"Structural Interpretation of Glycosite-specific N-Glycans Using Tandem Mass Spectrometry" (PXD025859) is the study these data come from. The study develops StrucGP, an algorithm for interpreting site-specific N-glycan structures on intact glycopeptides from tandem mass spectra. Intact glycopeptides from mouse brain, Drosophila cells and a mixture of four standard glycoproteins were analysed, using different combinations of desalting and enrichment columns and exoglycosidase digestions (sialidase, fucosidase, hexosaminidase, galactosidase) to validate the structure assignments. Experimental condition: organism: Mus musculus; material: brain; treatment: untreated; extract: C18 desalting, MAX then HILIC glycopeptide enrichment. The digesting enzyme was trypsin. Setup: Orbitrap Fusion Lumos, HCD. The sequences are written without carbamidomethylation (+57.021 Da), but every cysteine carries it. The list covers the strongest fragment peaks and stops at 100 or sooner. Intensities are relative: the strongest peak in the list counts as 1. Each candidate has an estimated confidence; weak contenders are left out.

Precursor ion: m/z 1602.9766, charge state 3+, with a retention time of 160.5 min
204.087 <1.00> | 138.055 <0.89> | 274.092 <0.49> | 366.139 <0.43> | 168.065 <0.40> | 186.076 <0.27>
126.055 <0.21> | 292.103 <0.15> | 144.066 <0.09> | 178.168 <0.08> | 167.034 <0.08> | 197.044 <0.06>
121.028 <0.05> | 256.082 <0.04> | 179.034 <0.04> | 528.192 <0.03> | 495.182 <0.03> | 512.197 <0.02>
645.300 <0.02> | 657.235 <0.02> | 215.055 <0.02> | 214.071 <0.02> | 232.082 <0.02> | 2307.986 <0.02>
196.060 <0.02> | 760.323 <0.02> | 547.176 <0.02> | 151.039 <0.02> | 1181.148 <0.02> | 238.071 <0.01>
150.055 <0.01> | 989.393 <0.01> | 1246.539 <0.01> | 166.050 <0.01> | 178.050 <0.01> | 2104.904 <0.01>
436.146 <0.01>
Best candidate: LDWLGNCSGLNDDSYGYR plus an N-glycan near 2702 Da; its composition is open - 90%
Observed mass: 4805.908 Da
What each peak is: 138.055 -> HexNAc fragment oxonium, 144.066 -> HexNAc fragment oxonium, 168.065 -> HexNAc-2H2O oxonium, 186.076 -> HexNAc-H2O oxonium, 204.087 -> HexNAc oxonium, 366.139 -> HexHexNAc oxonium, 512.197 -> HexHexNAcFuc oxonium, 528.192 -> Hex2HexNAc oxonium, 645.300 -> y5, 760.323 -> y6, 989.393 -> y8, 1246.539 -> y11, 2104.904 -> Y0, 2307.986 -> Y1